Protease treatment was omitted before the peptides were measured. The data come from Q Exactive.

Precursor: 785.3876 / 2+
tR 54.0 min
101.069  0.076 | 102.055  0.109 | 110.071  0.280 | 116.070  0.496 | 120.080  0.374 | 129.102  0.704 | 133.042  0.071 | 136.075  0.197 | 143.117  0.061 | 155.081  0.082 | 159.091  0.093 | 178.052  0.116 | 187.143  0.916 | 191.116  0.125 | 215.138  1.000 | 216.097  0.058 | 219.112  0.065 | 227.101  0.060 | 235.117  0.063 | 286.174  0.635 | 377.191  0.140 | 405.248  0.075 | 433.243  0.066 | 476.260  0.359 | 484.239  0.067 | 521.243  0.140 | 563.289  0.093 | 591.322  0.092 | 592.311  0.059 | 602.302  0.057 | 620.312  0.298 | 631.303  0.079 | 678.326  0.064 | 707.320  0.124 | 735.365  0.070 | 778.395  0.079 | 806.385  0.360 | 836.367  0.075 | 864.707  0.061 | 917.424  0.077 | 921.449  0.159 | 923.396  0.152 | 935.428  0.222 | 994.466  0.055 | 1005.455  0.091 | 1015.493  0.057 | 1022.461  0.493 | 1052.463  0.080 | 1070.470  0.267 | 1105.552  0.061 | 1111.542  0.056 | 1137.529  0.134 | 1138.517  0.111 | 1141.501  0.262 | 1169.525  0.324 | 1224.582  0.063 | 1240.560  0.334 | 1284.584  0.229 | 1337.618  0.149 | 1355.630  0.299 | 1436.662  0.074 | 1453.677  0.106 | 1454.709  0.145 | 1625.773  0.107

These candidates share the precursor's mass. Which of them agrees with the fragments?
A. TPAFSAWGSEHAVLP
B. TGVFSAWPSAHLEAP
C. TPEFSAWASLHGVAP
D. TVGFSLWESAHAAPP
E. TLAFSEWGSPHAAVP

Candidate E: TLAFSEWGSPHAAVP. b and y ions that find a matching peak: 2 for A, 3 for B, 4 for C, 3 for D and 12 for E.

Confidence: very strong, 99%
Peak assignments:
b2: 215.138
a2: 187.143
b3: 286.174
y1: 116.070
Imm-F: 120.080
int(PHAAV): 476.260
b13: 1355.630
Imm-H: 110.071
b12: 1284.584
y9: 921.449
b13-H2O: 1337.618
b14: 1454.709
int(PHAA): 377.191
y11: 1137.529
int(AF-CO): 191.116
Imm-E: 102.055
Imm-W: 159.091
y6: 591.322
b6-H2O: 631.303
a4: 405.248
y8: 735.365
b4: 433.243
int(AF): 219.112
b13(2+): 678.326
int(PH): 235.117